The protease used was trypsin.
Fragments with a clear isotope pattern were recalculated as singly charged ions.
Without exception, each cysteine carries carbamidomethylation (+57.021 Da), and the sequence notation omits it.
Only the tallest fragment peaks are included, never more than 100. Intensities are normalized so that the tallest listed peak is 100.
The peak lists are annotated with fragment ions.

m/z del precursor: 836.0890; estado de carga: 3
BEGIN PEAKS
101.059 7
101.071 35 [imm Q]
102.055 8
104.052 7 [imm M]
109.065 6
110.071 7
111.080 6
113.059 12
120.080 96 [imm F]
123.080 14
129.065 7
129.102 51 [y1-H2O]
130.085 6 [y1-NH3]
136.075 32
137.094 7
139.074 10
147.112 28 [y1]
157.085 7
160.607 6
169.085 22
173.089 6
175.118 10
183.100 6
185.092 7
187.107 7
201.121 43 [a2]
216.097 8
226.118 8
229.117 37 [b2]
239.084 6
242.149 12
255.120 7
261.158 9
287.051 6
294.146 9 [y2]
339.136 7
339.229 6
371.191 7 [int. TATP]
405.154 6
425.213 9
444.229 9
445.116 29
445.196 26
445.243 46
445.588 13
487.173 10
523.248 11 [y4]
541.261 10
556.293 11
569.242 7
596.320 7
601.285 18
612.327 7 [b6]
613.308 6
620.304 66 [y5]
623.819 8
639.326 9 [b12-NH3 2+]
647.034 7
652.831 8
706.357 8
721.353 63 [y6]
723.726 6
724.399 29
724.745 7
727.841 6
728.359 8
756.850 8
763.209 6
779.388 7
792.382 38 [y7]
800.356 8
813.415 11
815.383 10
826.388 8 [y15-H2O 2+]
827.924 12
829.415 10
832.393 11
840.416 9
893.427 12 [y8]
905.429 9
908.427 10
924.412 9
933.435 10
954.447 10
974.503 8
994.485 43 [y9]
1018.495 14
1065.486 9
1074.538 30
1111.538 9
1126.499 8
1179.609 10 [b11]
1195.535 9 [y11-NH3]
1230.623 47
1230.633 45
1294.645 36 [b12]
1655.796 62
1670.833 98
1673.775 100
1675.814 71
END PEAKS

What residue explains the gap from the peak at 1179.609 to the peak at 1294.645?
The two peaks differ by 115.036; this matches aspartate (D), residue mass 115.027.

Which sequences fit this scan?
DLLNGVKPQDVDFATTATPTQM(+15.99)K
Reliability: 99%
Competing matches: none

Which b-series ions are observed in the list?
b2, b6, b11 and b12.

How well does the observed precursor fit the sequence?
The theoretical m/z is 836.0880, which gives an error of +1.2 ppm.